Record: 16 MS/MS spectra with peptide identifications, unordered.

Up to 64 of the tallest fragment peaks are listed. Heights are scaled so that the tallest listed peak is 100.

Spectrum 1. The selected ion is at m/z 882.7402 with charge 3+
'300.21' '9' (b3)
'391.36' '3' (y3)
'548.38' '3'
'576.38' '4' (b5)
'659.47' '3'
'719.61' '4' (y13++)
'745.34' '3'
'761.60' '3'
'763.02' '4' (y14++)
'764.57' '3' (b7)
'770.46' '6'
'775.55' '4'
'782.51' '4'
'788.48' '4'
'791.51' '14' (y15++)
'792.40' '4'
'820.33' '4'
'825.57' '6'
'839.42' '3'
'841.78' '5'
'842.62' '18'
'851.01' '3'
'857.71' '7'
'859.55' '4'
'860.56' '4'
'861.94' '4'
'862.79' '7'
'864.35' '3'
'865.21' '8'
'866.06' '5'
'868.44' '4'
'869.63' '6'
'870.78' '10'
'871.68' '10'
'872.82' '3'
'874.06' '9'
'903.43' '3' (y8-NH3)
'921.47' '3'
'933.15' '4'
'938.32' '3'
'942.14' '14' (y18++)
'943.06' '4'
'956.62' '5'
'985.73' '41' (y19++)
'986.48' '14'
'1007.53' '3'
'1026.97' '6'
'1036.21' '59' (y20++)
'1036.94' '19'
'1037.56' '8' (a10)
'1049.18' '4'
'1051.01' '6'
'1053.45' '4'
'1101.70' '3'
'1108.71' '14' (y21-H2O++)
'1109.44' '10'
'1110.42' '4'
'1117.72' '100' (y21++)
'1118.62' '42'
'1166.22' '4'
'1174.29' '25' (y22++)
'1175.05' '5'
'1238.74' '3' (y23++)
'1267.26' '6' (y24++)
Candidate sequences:
1. LGEIYTSEATGSDETGDGSQEKPFK: high
Modifications: none
Monoisotopic mass: 2645.1981 Da
Neutral mass: 2645.199 Da

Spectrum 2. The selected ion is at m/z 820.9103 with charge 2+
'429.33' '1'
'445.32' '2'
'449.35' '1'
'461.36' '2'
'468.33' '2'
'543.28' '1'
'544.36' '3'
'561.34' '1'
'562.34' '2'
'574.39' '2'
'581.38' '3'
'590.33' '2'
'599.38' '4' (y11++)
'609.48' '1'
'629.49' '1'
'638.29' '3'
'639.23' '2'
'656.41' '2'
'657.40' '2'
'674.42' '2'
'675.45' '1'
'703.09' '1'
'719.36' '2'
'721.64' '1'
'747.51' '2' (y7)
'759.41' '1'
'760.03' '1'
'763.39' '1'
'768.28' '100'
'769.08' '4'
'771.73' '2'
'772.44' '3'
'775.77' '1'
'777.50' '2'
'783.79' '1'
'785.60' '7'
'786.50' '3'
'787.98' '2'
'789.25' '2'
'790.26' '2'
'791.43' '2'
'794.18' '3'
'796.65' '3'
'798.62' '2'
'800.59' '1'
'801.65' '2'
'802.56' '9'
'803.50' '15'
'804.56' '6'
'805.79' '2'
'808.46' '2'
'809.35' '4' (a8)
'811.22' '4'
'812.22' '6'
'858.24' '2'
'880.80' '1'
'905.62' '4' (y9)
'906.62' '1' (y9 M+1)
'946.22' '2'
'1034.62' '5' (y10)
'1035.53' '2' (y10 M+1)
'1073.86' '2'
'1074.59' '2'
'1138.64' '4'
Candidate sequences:
1. TGGNNYETGSSTVILK: fairly high
Modifications: none
Monoisotopic mass: 1639.8053 Da
Neutral mass: 1639.806 Da

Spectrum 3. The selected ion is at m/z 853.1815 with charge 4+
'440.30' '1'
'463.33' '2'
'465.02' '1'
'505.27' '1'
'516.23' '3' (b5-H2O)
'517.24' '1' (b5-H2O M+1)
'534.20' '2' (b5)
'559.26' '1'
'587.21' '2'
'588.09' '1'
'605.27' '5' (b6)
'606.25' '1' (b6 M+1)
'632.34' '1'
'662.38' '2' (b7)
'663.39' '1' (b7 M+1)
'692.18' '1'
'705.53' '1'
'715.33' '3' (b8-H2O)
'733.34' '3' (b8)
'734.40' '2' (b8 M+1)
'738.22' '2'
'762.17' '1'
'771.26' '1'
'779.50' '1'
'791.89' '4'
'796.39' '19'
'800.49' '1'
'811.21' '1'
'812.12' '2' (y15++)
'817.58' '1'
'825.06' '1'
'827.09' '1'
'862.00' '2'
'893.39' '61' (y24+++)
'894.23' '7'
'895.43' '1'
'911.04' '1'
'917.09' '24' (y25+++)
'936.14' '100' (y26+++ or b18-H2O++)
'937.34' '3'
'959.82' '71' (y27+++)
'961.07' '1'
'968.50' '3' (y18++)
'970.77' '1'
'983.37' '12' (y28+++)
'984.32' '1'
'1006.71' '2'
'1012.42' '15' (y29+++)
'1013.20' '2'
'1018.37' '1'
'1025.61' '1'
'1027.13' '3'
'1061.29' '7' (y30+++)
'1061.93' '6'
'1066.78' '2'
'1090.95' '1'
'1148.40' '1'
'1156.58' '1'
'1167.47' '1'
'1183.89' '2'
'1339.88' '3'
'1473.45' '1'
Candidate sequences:
1. DIFSAAGAPVDWEDVDVTPVKGPDGNFRLPPK: fairly high
Modifications: none
Monoisotopic mass: 3408.6990 Da
Neutral mass: 3408.697 Da

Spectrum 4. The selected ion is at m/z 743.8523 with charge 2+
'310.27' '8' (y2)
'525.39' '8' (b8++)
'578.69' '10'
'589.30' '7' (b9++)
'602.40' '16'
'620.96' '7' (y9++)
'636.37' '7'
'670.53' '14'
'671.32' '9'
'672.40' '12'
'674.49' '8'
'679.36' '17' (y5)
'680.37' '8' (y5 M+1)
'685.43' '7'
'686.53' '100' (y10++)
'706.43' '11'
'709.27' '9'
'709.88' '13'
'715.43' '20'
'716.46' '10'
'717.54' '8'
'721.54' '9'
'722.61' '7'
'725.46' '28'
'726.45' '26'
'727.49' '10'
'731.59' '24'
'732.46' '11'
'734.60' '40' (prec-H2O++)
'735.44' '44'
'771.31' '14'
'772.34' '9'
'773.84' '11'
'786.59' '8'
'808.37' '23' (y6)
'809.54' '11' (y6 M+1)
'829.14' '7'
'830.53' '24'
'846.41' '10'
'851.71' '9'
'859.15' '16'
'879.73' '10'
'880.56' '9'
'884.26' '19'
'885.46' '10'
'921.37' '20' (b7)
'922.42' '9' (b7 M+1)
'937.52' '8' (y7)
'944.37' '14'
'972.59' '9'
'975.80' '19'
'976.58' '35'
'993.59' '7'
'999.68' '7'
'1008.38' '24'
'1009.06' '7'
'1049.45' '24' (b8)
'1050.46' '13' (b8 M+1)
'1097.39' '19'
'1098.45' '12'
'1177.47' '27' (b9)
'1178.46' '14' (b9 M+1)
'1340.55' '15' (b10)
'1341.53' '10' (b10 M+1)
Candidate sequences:
1. DMFREELQQYK: high
Modifications: none
Monoisotopic mass: 1485.6922 Da
Neutral mass: 1485.690 Da

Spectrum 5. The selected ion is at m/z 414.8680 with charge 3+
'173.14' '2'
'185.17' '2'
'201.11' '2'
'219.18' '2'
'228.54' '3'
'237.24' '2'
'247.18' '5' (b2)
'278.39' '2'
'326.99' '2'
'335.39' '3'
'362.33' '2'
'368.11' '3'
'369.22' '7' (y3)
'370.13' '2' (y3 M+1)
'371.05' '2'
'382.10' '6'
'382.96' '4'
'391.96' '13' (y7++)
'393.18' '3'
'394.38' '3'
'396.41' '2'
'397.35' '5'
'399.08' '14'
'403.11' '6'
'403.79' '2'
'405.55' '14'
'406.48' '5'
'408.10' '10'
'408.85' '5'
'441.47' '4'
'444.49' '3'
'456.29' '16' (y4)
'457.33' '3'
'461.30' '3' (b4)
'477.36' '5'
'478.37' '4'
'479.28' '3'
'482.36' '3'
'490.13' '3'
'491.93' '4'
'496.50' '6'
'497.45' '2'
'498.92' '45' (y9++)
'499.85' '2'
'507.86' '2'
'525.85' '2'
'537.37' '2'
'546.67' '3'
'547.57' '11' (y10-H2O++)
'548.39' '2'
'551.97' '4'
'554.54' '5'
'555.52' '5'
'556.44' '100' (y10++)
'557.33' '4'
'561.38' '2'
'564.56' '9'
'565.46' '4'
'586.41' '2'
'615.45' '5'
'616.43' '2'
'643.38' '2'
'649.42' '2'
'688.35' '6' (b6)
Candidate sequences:
1. MDDVLNVSGHR: high
Modifications: none
Monoisotopic mass: 1241.5823 Da
Neutral mass: 1241.582 Da

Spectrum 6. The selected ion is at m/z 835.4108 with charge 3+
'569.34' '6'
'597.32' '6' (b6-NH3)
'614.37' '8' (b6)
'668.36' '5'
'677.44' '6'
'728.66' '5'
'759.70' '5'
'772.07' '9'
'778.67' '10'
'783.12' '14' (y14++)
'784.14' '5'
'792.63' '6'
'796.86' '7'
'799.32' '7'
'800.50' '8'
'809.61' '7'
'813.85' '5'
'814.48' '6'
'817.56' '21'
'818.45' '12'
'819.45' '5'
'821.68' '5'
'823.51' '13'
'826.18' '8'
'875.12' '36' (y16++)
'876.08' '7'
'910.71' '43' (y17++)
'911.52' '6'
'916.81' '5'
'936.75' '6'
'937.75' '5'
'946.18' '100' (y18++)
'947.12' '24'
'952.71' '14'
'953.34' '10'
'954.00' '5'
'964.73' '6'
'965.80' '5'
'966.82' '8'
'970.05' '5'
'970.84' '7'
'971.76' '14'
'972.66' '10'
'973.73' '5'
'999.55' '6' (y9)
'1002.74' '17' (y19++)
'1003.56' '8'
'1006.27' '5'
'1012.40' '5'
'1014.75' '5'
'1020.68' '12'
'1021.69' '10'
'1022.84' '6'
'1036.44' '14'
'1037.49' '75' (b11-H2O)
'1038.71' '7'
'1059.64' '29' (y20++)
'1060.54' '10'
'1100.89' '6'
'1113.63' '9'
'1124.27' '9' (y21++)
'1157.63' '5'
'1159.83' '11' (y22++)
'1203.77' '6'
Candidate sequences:
1. VSAENIAAAIDDMGFEASVHSITR: high
Modifications: none
Monoisotopic mass: 2503.2013 Da
Neutral mass: 2503.211 Da

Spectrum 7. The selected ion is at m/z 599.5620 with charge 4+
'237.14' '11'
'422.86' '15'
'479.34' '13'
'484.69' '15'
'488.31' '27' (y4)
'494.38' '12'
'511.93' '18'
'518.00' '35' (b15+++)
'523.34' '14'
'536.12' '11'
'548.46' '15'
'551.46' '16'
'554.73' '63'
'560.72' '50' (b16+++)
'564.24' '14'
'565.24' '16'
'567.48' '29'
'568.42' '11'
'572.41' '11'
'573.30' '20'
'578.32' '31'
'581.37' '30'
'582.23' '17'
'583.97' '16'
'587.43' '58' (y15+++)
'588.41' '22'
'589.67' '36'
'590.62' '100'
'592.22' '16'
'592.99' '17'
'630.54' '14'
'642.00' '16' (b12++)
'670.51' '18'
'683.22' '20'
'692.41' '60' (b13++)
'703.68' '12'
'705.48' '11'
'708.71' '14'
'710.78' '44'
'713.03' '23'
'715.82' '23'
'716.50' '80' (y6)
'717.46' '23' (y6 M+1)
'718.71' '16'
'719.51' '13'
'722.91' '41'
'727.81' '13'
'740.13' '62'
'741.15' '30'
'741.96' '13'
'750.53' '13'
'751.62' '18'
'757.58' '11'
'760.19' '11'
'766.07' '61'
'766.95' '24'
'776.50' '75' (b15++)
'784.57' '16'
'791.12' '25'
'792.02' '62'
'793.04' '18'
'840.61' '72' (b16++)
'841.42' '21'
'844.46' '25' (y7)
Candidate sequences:
1. AAVIHGSDLRDM[Oxidation]TPAQIDEVLK: high
Modifications: oxidation on M12
Monoisotopic mass: 2394.2213 Da
Protein's organism: Magallana gigas
Neutral mass: 2394.219 Da

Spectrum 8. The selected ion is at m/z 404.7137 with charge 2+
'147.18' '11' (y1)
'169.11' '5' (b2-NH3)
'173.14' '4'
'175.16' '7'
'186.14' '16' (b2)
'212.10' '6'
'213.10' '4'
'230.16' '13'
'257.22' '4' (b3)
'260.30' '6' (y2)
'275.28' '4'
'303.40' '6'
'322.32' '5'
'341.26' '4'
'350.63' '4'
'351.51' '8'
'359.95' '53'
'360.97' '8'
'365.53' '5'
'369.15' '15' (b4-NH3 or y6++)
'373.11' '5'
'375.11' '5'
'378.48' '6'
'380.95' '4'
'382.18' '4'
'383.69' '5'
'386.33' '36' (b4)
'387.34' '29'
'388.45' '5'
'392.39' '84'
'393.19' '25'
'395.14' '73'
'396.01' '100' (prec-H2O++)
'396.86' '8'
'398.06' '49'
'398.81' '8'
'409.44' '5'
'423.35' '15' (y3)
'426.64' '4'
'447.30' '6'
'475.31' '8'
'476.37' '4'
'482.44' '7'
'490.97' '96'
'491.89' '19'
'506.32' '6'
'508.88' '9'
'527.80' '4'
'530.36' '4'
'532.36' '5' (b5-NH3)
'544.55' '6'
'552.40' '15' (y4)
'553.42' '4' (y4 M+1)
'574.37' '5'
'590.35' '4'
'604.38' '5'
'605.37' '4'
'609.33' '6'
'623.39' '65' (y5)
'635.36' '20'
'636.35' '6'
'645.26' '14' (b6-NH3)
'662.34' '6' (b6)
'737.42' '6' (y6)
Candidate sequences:
1. ANAEYLK: high
Modifications: none
Monoisotopic mass: 807.4127 Da
Protein's organism: Magallana gigas
Neutral mass: 807.413 Da

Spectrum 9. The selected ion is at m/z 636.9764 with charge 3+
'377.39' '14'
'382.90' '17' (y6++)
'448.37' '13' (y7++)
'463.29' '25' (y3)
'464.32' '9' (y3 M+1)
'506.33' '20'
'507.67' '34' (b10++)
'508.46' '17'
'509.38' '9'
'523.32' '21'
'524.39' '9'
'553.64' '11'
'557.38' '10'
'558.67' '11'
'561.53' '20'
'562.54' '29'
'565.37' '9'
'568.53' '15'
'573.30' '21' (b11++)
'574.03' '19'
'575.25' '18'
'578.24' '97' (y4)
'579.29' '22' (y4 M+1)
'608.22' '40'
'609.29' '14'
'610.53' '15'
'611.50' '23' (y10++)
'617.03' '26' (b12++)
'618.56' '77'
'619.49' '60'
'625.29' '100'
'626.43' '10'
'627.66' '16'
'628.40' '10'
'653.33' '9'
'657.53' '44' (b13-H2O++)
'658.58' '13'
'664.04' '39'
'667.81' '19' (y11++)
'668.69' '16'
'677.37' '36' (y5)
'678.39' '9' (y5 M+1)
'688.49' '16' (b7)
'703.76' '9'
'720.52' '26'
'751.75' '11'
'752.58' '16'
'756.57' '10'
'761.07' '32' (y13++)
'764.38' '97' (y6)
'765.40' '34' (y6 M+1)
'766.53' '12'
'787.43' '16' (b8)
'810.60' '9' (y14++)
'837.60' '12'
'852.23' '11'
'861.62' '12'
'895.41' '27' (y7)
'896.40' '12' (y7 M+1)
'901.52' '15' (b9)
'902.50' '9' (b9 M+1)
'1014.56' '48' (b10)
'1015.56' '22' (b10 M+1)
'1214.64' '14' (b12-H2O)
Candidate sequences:
1. TSTVGEIVNLMSVDC[Carbamidomethyl]QR: high
Modifications: carbamidomethylation on C15
Monoisotopic mass: 1907.9081 Da
Neutral mass: 1907.907 Da

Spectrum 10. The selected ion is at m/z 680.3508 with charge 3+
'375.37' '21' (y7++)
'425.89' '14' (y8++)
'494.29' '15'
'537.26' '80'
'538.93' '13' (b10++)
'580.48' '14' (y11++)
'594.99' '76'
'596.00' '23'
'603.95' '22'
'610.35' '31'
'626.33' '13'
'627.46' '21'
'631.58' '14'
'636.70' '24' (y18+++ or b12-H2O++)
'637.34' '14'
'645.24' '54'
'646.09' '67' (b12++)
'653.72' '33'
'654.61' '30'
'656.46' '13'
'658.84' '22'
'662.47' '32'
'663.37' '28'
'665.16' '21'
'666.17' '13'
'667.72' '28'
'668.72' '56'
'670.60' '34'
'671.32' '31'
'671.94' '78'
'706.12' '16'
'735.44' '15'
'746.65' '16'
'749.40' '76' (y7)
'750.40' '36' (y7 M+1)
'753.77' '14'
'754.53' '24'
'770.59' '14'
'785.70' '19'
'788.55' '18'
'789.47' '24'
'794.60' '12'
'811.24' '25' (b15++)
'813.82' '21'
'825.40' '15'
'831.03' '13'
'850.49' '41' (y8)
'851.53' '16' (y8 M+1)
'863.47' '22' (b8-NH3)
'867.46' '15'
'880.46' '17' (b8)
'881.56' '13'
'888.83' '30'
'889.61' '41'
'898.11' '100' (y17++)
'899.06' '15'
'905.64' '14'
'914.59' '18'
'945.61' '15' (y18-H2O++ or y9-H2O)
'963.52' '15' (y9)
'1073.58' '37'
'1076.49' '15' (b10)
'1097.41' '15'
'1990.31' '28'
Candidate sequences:
1. MISADKFSPVLTPFSAEAK: fairly high
Modifications: none
Monoisotopic mass: 2038.0445 Da
Neutral mass: 2038.031 Da

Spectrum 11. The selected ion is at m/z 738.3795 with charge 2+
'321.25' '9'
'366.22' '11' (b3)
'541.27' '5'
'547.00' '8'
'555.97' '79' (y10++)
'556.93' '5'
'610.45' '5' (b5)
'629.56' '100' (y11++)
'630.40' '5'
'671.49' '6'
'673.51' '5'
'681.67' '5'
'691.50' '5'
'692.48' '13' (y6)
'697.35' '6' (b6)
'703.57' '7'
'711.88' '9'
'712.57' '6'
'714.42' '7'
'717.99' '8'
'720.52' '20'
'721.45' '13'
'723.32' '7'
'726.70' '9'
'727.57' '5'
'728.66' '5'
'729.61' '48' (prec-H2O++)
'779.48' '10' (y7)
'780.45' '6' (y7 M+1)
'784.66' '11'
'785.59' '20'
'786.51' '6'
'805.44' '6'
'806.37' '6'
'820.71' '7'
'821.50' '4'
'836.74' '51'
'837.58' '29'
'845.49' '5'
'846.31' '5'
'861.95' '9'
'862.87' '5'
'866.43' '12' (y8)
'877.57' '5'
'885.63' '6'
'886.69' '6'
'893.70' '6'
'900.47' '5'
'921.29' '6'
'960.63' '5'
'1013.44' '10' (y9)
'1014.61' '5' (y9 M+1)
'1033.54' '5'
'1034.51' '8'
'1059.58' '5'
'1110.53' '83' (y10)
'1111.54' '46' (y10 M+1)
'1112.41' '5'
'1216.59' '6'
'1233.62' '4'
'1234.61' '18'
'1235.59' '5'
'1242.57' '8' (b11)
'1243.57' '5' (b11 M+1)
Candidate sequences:
1. FAFPFSSPYVVSK: high
Modifications: none
Monoisotopic mass: 1474.7497 Da
Neutral mass: 1474.744 Da

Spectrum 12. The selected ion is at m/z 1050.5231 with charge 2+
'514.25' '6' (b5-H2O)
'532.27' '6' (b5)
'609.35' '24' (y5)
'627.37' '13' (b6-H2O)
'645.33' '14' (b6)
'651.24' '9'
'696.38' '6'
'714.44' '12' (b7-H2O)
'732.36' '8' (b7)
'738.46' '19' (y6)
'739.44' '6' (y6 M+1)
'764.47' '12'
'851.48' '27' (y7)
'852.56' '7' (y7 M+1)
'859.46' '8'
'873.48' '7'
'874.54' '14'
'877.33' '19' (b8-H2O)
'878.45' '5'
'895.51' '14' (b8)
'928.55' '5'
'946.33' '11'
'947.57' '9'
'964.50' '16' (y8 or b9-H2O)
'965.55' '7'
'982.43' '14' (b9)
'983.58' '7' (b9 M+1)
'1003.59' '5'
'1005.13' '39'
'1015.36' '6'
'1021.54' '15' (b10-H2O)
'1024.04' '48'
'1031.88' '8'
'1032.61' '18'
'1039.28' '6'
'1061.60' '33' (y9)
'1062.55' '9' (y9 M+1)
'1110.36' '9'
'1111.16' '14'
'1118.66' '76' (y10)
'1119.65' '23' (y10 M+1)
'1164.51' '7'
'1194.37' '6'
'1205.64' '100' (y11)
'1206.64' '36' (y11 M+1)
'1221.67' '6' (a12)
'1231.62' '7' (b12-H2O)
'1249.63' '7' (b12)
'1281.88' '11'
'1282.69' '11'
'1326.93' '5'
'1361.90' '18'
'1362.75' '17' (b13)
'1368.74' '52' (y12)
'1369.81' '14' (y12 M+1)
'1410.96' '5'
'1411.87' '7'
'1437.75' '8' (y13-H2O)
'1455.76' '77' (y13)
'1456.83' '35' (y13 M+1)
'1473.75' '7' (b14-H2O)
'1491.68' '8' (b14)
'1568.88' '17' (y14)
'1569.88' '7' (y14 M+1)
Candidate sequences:
1. TSDDLLSYSGPILEFSDIK: high
Modifications: none
Monoisotopic mass: 2099.0310 Da
Neutral mass: 2099.032 Da

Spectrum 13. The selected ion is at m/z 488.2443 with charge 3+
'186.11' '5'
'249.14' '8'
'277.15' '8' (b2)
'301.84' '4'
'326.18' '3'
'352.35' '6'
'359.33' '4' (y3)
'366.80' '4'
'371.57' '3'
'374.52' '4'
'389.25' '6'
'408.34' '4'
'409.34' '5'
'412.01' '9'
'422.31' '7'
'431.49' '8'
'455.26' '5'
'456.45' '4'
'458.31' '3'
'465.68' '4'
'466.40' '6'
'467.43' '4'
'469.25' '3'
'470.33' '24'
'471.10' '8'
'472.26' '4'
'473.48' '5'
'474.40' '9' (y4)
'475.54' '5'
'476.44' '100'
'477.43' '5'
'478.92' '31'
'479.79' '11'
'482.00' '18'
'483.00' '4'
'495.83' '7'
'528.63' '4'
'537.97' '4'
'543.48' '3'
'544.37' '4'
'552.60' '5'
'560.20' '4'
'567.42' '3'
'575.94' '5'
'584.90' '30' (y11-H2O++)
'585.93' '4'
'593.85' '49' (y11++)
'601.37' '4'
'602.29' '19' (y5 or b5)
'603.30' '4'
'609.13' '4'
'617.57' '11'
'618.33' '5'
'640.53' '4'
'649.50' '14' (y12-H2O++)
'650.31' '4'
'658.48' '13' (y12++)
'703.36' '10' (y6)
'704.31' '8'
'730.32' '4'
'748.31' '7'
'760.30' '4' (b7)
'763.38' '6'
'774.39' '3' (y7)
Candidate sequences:
1. FETHSSATQDVLK: high
Modifications: none
Monoisotopic mass: 1461.7100 Da
Neutral mass: 1461.711 Da

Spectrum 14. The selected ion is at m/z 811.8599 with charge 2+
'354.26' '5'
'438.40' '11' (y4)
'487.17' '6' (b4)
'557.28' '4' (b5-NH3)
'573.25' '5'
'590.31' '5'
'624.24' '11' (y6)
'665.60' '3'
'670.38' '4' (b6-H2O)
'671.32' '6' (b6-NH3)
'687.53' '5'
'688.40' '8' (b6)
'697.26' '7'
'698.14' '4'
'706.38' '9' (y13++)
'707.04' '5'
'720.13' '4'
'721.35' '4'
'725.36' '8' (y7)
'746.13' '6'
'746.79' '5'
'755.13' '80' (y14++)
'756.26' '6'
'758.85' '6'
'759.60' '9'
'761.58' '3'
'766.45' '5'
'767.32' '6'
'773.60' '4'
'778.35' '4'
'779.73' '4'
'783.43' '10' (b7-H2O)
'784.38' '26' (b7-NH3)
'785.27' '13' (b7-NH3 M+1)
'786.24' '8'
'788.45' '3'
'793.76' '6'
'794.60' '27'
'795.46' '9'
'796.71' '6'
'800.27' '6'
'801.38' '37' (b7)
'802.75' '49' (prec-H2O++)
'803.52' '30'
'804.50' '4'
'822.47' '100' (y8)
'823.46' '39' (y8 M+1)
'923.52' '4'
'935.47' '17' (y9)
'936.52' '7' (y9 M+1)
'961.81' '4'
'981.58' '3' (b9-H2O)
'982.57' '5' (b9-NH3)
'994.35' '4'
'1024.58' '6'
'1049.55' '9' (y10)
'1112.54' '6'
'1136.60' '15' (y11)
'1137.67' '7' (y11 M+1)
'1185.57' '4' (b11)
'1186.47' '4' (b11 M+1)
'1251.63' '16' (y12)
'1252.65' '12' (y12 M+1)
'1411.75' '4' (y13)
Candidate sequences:
1. NPC[Carbamidomethyl]DSNLPTGESFGK: high
Modifications: carbamidomethylation on C3
Monoisotopic mass: 1621.7042 Da
Neutral mass: 1621.705 Da

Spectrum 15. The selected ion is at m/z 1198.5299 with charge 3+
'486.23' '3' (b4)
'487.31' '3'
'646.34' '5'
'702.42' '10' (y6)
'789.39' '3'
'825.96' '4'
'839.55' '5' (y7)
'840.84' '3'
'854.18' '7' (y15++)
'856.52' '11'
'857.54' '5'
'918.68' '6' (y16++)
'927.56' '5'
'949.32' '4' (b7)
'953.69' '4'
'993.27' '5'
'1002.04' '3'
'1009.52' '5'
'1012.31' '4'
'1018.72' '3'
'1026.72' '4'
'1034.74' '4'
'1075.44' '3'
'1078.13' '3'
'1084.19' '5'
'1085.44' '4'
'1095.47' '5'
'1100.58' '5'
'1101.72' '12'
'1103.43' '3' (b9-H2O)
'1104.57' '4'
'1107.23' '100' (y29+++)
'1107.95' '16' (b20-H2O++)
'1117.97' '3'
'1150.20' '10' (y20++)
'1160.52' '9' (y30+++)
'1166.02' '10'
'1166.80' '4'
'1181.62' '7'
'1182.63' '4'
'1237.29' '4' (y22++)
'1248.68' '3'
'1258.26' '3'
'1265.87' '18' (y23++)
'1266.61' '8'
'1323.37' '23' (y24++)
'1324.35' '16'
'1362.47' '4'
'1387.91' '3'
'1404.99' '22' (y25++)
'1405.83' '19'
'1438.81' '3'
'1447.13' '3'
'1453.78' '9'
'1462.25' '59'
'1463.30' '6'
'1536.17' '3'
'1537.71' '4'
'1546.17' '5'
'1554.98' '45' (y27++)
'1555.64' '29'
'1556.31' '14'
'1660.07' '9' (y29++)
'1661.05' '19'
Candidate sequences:
1. DC[Carbamidomethyl]PIWNYDGSSTYQAEGSNSDMYLHPVAIFR: fairly high
Modifications: carbamidomethylation on C2
Monoisotopic mass: 3592.5664 Da
Neutral mass: 3592.568 Da

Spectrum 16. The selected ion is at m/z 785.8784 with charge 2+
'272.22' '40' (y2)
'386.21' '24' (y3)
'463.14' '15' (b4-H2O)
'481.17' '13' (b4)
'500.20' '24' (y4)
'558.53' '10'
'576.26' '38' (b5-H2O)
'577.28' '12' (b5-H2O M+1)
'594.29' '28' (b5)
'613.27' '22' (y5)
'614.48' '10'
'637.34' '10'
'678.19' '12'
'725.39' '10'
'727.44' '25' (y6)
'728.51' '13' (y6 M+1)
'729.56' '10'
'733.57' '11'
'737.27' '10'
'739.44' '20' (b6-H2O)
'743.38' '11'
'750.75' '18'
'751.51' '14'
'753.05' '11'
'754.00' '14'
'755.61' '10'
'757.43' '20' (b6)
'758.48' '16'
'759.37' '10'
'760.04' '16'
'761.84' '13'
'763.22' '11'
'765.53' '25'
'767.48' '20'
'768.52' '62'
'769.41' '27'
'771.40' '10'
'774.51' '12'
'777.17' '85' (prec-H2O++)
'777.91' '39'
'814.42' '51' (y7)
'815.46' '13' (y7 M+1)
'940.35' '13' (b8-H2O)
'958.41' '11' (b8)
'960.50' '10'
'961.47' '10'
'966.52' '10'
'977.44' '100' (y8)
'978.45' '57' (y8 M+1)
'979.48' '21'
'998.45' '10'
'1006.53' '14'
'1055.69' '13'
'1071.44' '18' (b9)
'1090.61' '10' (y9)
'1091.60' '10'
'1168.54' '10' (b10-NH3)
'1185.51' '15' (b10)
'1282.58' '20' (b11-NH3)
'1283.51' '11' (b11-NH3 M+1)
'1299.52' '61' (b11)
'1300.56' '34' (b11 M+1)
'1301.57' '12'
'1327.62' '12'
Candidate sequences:
1. TDYTIYSNLNNPR: high
Modifications: none
Monoisotopic mass: 1569.7423 Da
Neutral mass: 1569.742 Da

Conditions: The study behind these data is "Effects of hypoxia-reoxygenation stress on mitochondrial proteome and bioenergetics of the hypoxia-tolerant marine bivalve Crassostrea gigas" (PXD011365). Source organism: Magallana gigas. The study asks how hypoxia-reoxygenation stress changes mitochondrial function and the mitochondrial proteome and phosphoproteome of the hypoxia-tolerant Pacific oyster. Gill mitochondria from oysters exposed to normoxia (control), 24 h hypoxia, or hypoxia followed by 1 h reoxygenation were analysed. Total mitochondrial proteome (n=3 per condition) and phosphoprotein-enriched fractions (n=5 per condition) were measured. enzyme=trypsin. Fragment tolerance: 0.5 m/z.